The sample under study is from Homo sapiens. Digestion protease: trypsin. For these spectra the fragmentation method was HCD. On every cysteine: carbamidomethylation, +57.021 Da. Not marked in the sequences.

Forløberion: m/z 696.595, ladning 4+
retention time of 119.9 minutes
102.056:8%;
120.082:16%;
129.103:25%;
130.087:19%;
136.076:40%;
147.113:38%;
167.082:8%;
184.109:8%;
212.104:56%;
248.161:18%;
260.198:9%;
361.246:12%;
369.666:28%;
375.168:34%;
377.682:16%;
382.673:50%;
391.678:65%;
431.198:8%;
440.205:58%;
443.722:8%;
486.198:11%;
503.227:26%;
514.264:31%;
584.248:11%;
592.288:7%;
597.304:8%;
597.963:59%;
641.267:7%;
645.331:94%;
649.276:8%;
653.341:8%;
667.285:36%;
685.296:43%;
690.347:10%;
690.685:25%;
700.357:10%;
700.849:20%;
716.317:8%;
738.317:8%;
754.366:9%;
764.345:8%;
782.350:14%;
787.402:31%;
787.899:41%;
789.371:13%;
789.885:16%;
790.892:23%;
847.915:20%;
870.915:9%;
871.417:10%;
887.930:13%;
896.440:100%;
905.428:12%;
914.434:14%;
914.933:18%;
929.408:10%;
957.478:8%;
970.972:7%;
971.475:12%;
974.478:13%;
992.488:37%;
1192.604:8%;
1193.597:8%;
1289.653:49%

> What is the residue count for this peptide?
Its length is 24 residues.

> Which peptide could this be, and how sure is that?
1. EGPHYTPPIPNYQPPEGRYNDITK	0.99

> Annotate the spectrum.
102.056 a1 | 129.103 y1-H2O | 130.087 y1-NH3 | 136.076 imm. Y | 147.113 y1 | 184.109 internal PN-CO | 212.104 internal PN | 248.161 y2 | 361.246 y3 | 375.168 internal PNY | 382.673 b7-H2O++ | 391.678 b7++ | 431.198 b8-H2O++ | 440.205 b8++ | 503.227 internal PNYQ | 584.248 b5 | 597.963 y15+++ | 645.331 y11++ | 667.285 b6-H2O | 685.296 b6 | 700.357 y18+++ | 700.849 y12-NH3++ | 764.345 b7-H2O | 782.350 b7 | 790.892 y13++ | 847.915 y14++ | 887.930 y15-NH3++ | 896.440 y15++ | 974.478 b9-H2O | 992.488 b9 | 1192.604 y10 | 1193.597 y10 M+1 | 1289.653 y11

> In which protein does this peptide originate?
Large ribosomal subunit protein mL40 (MRPL40, Q9NQ50), residues 174 to 197.

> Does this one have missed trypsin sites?
1, on the C-terminal side of R18.

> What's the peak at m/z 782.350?
m/z 782.350: b7, the first 7 residues (EGPHYTP), charge 1+.

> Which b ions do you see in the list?
b5, b6, b7, b8 and b9.